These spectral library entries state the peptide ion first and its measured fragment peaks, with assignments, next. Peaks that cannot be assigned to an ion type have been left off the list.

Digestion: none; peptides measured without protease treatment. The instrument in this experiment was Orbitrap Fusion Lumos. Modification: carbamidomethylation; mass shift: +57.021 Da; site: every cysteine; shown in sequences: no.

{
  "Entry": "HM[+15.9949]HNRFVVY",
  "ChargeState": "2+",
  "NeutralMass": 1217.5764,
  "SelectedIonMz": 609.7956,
  "mz_array": [110.071,136.076,182.081,221.103,281.149,285.101,683.385,692.302,775.370,797.428,811.378,822.350,839.374,874.440,910.443,917.460,934.487,938.439,973.506,1009.510,1017.524,1037.505,1081.522,1218.579],
  "intensity_array": [19,4,5,13,5,13,3,5,9,12,8,6,26,36,28,3,84,72,36,7,33,48,25,100],
  "label": ["Imm-H","Imm-Y","y1","b2-64","y2","b2","y5","b5","b6-64","y6","a6","b6-17","b6","b7-64","a7","y7-17","y7","b7","b8-64","a8","y8-64","b8","y8","precursor"]
}
Estimated confidence: 0.99

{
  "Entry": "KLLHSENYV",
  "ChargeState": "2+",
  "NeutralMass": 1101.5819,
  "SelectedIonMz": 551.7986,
  "mz_array": [110.071,118.086,136.075,281.149,355.269,492.328,543.282,708.404,748.323,794.449,805.419,822.445,968.483,985.507],
  "intensity_array": [9,9,55,15,5,16,6,11,10,10,46,100,19,58],
  "label": ["Imm-H","y1","Imm-Y","y2","b3","b4","precursor-17^2","b6","y6","a7","b7-17","b7","b8-17","b8"]
}
Estimated confidence: 0.99

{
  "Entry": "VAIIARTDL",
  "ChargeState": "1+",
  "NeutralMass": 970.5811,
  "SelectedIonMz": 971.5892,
  "mz_array": [171.112,185.128,227.175,284.196,298.212,369.248,369.285,397.280,440.321,468.317,487.247,504.277,558.288,575.315,596.422,607.392,624.416,688.399,697.472,708.435,725.466,840.491,953.575],
  "intensity_array": [11,7,4,52,8,6,9,10,5,6,13,10,4,7,5,7,28,6,10,6,6,100,12],
  "label": ["b2","int(AI)","int(II)","b3","int(AII)","int(AIIA)","a4","b4","a5","b5","y4-17","y4","y5-17","y5","a6","b6-17","b6","y6","a7","b7-17","b7","b8","precursor-18"]
}
Estimated confidence: 0.99